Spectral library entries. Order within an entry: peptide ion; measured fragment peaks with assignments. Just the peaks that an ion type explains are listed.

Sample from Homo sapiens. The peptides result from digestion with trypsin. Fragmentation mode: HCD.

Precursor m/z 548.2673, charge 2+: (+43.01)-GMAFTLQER
101.071	64	immonium Q
104.053	999	immonium M
120.081	263	immonium F
158.093	92	y1-NH3
175.089	35	int MA-CO
175.119	355	y1
203.086	25	int MA
204.080	179	a2
232.075	393	b2
287.136	47	y2-NH3
303.113	179	b3
304.162	116	y2
320.161	60	int AFT
415.192	48	y3-NH3
432.220	165	y3
528.277	45	y4-NH3
545.304	155	y4
646.353	464	y5
793.423	435	y6
864.461	241	y7
How sure: 99%

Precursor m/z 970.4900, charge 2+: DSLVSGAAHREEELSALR
110.072	126	immonium H
112.088	60	immonium R-NH3
158.093	32	y1-NH3
175.120	524	y1
203.066	75	b2
215.139	161	int EL-CO
243.134	130	int EL
271.177	71	y2-NH3
298.140	272	b3-H2O
316.150	213	b3
415.220	32	b4
429.246	32	y4-NH3
446.272	41	y4
559.357	243	y5
611.812	32	y10-NH3^2
620.326	70	y10^2
688.398	135	y6
719.872	36	y13^2
782.371	36	b15-H2O^2
804.418	38	y15-NH3^2
817.450	100	y7
817.897	42	b16-H2O^2
903.979	111	y17-H2O^2
912.983	999	y17^2
946.483	106	y8
961.498	319	p-H2O^2
961.987	674	p-NH3^2
1085.558	42	y9-NH3
1222.605	90	y10-NH3
1224.602	31	a12
1252.591	74	b12
1293.652	86	y11-NH3
1381.630	75	b13
1421.708	31	y13-NH3
1422.716	41	y13-NH3+i
1508.744	150	y14-NH3
1737.915	124	y16
How sure: 90%

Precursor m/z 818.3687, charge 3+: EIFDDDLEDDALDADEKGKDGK
120.082	996	immonium F
129.103	136	y1-H2O
186.124	39	y2-H2O
204.136	245	y2
215.140	999	a2
225.124	119	b2-H2O
231.062	65	int DD
235.109	106	int FD-CO
243.135	232	b2
263.104	298	int FD
302.098	56	int DDA
319.163	130	y3
346.090	181	int DDD
378.131	169	int FDD
447.259	34	y4
459.174	36	int DDDL
473.193	34	int DDLE
486.271	40	y5-H2O
493.160	196	int FDDD
504.277	250	y5
632.372	55	y6
738.843	56	y14^2
743.403	132	y7-H2O
761.417	213	y7
794.367	51	y15-H2O^2
803.369	104	y15^2
803.870	149	y15^2+i
858.438	47	y8-H2O
859.911	133	y16^2
876.445	97	y8
917.420	107	y17^2
947.490	249	y9
974.938	130	y18^2
1023.441	45	y19-H2O^2
1032.455	57	y19^2
1062.504	225	y10
1096.965	43	y20-H2O^2
1105.984	116	y20^2
1175.598	109	y11
1246.631	110	y12
How sure: 99%

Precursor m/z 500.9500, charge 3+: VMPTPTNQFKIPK
101.072	29	immonium Q
104.053	115	immonium M
120.081	102	immonium F
129.103	257	y1-H2O
130.086	50	y1-NH3
147.113	148	y1
171.113	497	int PT-CO
181.098	52	int PT-H2O
199.108	432	int PT
203.122	856	a2
226.155	133	y2-H2O
231.116	182	b2
244.166	667	y2
313.151	27	int PTN
357.250	60	y3
424.244	148	y11^3
441.210	47	int PTNQ
485.345	27	y4
488.285	39	y8^2
527.807	59	y9-H2O^2
536.812	999	y9^2
587.336	148	y10^2
626.857	30	y11-H2O^2
627.357	31	y11-H2O^2+i
632.414	42	y5
635.862	164	y11^2
716.374	88	int PTNQFK
760.473	30	y6
874.515	56	y7
975.561	43	y8
1072.617	189	y9
How sure: 90%